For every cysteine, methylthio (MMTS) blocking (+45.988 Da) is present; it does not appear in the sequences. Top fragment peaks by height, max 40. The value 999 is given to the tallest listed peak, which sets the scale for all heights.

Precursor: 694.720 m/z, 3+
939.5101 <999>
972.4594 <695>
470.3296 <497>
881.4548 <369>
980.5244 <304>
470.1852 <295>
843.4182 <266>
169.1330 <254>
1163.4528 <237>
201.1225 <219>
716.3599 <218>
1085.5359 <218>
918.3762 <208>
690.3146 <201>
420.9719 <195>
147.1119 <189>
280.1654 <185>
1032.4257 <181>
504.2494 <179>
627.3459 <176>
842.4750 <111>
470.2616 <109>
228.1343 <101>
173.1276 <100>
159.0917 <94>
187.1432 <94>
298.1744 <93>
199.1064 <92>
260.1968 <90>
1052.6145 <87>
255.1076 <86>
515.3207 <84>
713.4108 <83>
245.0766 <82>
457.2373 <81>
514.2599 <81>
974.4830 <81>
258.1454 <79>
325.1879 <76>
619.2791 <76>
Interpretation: ANSLAYLPSILPEQDPLLK 99%
Molecular formula: C96H156N22O29; Matched intensity: 41%; Backbone bonds with an ion: 9 of 18; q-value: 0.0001; From protein: Serine/threonine-protein kinase PSK1 (PSK1, P31374); Observed mass: 2081.138 Da; Order not shown by the fragments: A1-A5, Y6-I10, Q14-D15
Identified fragments: 147.11 (y1) | 187.14 (y3(2+)) | 255.11 (b3-H2O) | 260.20 (y2) | 280.17 (int(LPS-H2O)) | 298.17 (int(LPS)) | 457.24 (b5) | 470.19 (int(PEQD)) | 470.26 (y8(2+)) | 470.33 (y4) | 713.41 (y6) | 716.36 (b7-NH3) | 842.48 (y7) | 939.51 (y8) | 1052.61 (y9)

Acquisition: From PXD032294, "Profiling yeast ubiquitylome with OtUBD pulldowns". Sample from Saccharomyces cerevisiae. The sample: material: whole cell lysate, affinity pulldown eluate; medium: YPD; time: mid-exponential phase. Enzyme: trypsin. Spectra were acquired on Q Exactive.